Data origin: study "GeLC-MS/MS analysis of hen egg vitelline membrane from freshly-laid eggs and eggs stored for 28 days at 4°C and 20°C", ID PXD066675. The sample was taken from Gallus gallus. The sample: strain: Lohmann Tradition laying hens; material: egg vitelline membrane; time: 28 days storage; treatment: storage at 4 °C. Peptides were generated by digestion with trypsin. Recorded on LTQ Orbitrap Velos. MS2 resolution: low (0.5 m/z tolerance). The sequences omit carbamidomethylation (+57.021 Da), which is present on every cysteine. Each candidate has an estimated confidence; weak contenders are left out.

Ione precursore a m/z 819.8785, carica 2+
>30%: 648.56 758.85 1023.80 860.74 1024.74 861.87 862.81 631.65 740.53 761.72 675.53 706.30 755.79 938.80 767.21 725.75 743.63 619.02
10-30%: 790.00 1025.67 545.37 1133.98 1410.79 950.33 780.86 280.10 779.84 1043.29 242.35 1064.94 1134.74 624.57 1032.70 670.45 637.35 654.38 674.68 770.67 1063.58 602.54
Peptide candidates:
#1 EVDGSKYWEQNQR [0.99]
Molecular formula: C70H103N21O25
Monoisotopic mass: 1637.7434 Da
Error: -0.6 ppm
Intensity explained: 27%
Cleavages seen: 7 of 12
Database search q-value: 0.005
Measured neutral mass: 1637.742 Da
Order not shown by the fragments: G4-K6, Q10-R13
Explained peaks: y4 545.37, y5 674.68, y6 860.74, y7 1023.80, y10++ 648.56, y11 1410.79, y11++ 706.30, y12++ 755.79